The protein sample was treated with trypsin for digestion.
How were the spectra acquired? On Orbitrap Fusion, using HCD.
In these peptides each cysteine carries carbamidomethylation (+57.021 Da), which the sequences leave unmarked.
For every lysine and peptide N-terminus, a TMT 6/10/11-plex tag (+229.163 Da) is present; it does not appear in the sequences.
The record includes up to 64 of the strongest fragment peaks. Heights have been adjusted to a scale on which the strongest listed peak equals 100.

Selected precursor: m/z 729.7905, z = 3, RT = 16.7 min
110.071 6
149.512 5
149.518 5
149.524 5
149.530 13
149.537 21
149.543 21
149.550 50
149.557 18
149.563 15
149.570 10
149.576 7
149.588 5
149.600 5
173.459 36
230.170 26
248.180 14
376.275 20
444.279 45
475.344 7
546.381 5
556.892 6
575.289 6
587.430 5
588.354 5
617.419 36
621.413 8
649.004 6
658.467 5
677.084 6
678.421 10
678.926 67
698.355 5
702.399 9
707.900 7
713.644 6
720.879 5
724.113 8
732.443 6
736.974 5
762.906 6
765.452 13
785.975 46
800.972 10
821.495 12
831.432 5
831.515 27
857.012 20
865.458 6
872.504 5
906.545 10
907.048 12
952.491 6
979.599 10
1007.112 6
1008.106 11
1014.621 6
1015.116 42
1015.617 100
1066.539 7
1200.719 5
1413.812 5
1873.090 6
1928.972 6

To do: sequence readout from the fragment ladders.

Precursor neutral mass is 2186.350 Da (m/z 729.7905, charge state 3+).

y ladder, starting at 19.018 for water plus a proton, read from the C-terminus:
y1 376.275: +357.257 = K(+229.16)
y2 475.344: +99.069 = V
y3 546.381: +71.037 = A
y4 617.419: +71.038 = A
y5 732.443: +115.024 = D
y6 831.515: +99.072 = V
Spacing between the final y ion and MH+: 1355.84 = a stretch that the mass alone does not identify

b ladder (N-terminus first), start = proton (1.007):
b1 587.430: +586.423 = K(+229.16) with the terminal +229.16
b2 658.467: +71.037 = A

Joining the ladders at b 658.467 and y 831.515: 698.38 = a stretch that the mass alone does not identify

Together the steps give KA<gap 698.38>VDAAVK, with each open stretch written as its mass.

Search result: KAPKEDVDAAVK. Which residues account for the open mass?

698.38 = PK(+229.16)ED (calculated 698.380)
The peptide's calculated mass is 2186.345 Da.

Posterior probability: 0.99
Interpreted peaks:
678.926  b6^2
785.975  b8^2
617.419  y4
831.515  y6
230.170  tag ion
376.275  y1
857.012  b10^2
765.452  y10^2
821.495  b9^2
907.048  b11^2+i
800.972  y11^2
906.545  b11^2
621.413  b5^2
724.113  prec-17^3
475.344  y2
556.892  b4^2
732.443  y5
587.430  b1
658.467  b2
546.381  y3